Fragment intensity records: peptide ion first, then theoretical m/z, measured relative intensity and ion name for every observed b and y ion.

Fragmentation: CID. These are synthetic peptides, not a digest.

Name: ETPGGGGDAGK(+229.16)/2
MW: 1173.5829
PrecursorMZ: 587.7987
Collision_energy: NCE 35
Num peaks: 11
376.276 2 y1
433.297 7 y2
442.193 1 b5
472.754 100 y9++
504.334 4 y3
556.236 10 b7
619.361 1 y4
676.383 1 y5
733.404 1 y6
790.426 1 y7
944.500 1 y9

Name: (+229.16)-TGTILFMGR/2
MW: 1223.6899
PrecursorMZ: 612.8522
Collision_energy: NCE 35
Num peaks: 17
175.119 4 y1
232.140 5 y2
312.170 1 y5++
331.218 20 b1
363.181 7 y3
388.239 10 b2
489.287 25 b3
510.249 18 y4
602.371 50 b4
623.333 20 y5
715.455 100 b5
736.417 17 y6
837.465 10 y7
862.524 81 b6
894.487 54 y8
993.564 38 b7
1050.586 35 b8

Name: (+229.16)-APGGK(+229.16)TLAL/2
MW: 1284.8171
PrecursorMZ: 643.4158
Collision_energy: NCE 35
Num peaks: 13
301.207 36 b1
435.284 6 b5++
444.789 1 y7++
455.282 1 b3
485.808 15 b6++
493.316 34 y8++
512.303 1 b4
542.350 42 b7++
577.869 49 b8++
774.529 1 y5
831.550 4 y6
888.572 3 y7
985.624 100 y8

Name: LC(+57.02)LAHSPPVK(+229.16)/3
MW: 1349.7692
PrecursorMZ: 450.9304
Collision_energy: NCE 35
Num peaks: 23
274.122 21 b2
286.702 10 y3++
298.155 2 b5++
335.228 74 y4++
341.671 5 b6++
376.276 36 y1
378.744 12 y5++
387.206 6 b3
390.197 12 b7++
438.723 15 b8++
447.274 2 y6++
458.243 2 b4
475.344 16 y2
482.793 12 y7++
488.258 11 b9++
539.335 100 y8++
572.397 23 y3
595.302 6 b5
619.350 30 y9++
669.450 9 y4
682.334 20 b6
756.482 2 y5
779.387 1 b7

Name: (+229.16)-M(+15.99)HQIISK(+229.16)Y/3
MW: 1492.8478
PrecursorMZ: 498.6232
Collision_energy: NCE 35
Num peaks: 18
182.081 2 y1
257.636 1 b2++
321.665 73 b3++
370.231 3 y4++
378.207 100 b4++
426.773 3 y5++
434.749 51 b5++
478.265 17 b6++
490.803 2 y6++
514.265 17 b2
539.339 12 y2
559.332 2 y7++
626.371 61 y3
642.323 5 b3
656.894 2 b7++
739.455 46 y4
755.407 3 b4
852.539 9 y5

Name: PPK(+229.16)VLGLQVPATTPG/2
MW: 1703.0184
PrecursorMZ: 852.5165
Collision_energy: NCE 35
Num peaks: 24
467.818 1 b7++
531.847 2 b8++
543.277 24 y6
552.371 2 b3
581.381 13 b9++
629.908 4 b10++
642.346 3 y7
651.439 5 b4
665.426 11 b11++
715.950 18 b12++
755.464 1 y13++
764.523 5 b5
766.474 100 b13++
770.404 3 y8
803.990 1 y14++
815.000 3 b14++
821.545 7 b6
934.629 5 b7
1062.687 7 b8
1161.756 59 b9
1258.808 2 b10
1329.846 2 b11
1430.893 4 b12
1531.941 4 b13

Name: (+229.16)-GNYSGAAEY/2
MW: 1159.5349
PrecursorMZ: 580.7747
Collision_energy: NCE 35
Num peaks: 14
182.081 18 y1
287.192 3 b1
311.124 24 y2
382.161 24 y3
401.235 6 b2
453.198 3 y4
510.219 9 y5
564.298 42 b3
597.251 12 y6
651.330 12 b4
708.351 9 b5
779.389 73 b6
850.426 100 b7
979.468 76 b8

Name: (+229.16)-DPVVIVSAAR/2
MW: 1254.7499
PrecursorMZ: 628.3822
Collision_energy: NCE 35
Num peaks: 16
345.197 56 b1
404.225 3 y4
442.250 4 b2
456.287 2 y9++
503.294 6 y5
541.318 12 b3
616.378 10 y6
640.387 21 b4
715.446 8 y7
753.471 18 b5
814.515 2 y8
852.539 11 b6
911.567 100 y9
939.571 3 b7
1010.608 3 b8
1081.646 6 b9

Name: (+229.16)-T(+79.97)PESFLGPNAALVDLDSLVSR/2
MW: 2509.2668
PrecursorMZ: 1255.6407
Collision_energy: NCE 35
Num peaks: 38
361.219 1 y3
411.184 36 b1
474.303 3 y4
508.237 1 b2
558.817 1 y10++
561.336 79 y5
637.280 19 b3
676.362 8 y6
686.875 2 y13++
724.312 2 b4
735.402 2 y14++
763.912 1 y15++
789.446 75 y7
820.454 2 y16++
871.380 4 b5
904.473 42 y8
937.505 2 y18++
984.464 39 b6
1003.542 22 y9
1041.486 38 b7
1050.552 13 y20++
1116.626 23 y10
1138.538 4 b8
1187.663 23 y11
1258.700 7 y12
1323.618 8 b10
1372.743 5 y13
1394.656 11 b11
1469.796 50 y14
1507.740 8 b12
1526.817 100 y15
1606.808 16 b13
1639.901 34 y16
1721.835 25 b14
1786.970 18 y17
1834.919 4 b15
1874.002 27 y18
1949.946 20 b16

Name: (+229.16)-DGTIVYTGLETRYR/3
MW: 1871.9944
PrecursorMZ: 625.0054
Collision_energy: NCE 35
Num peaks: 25
247.645 6 y3++
298.169 61 y4++
338.182 12 y2
345.197 18 b1
402.219 6 b2
447.743 6 y7++
494.283 6 y3
498.267 15 y8++
503.266 18 b3
579.799 18 y9++
595.331 21 y4
616.350 64 b4
685.875 6 y11++
715.419 100 b5
724.374 6 y5
764.910 52 y13++
768.417 36 b12++
837.458 12 y6
849.949 36 b13++
878.482 33 b6
894.479 6 y7
979.530 18 b7
995.527 6 y8
1036.551 12 b8
1278.678 9 b10

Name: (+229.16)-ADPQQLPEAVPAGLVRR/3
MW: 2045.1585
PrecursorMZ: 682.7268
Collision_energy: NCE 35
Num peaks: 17
301.207 2 b1
416.234 33 b2
469.798 5 y9++
582.846 8 y11++
639.388 2 y12++
641.346 3 b4
768.484 11 y7
769.404 11 b5
815.973 100 y15++
867.552 1 y8
882.488 13 b6
936.531 6 b16++
938.589 2 y9
1108.584 2 b8
1164.685 3 y11
1179.621 1 b9
1278.689 2 b10